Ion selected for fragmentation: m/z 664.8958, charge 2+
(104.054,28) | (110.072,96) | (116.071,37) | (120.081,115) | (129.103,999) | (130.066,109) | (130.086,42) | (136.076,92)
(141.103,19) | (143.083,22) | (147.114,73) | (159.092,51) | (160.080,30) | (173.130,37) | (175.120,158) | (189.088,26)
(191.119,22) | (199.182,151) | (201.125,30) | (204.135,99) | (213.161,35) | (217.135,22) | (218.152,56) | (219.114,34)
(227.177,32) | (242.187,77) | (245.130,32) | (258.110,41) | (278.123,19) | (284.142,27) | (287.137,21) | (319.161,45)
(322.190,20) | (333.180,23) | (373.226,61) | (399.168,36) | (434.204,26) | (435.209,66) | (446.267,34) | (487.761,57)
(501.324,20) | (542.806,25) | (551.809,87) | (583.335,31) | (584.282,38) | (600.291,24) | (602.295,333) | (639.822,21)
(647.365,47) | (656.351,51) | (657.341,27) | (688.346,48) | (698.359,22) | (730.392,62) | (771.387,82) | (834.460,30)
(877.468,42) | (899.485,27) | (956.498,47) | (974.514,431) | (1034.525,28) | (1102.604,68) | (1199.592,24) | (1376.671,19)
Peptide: LLKPFKPWDGK
Assignment confidence: near certain, 99%
Competing matches: nothing close
Precursor mass error: +8.9 ppm | Share of listed intensity explained: 65% | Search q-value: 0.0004 | Taxon: Saccharomyces cerevisiae | Neutral mass: 1327.777 Da | Specificity: one end was not made by the enzyme | Residues whose order the peaks leave open: P7-W8
Annotated peaks:
Imm-F: 120.081
y1-H2O: 129.103
y1-NH3: 130.086
y1: 147.114
Imm-W: 159.092
a2: 199.182
y2: 204.135
b2: 227.177
y3: 319.161
internal-KPF: 373.226
internal-PWD: 399.168
y8++: 487.761
internal-KPFK: 501.324
y9-H2O++: 542.806
y9++: 551.809
y5-H2O: 584.282
y5: 602.295
y6: 730.392
internal-PFKPWD: 771.387
y7: 877.468
y8-H2O: 956.498
y8: 974.514
y9: 1102.604

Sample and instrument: The sample analysed here came from Saccharomyces cerevisiae. Recorded for this sample: material: mitochondria; genotype: fmp40 deletion; method: Orbitrap Exploris 480, DDA positive mode. Protease: trypsin. Fragmented using HCD.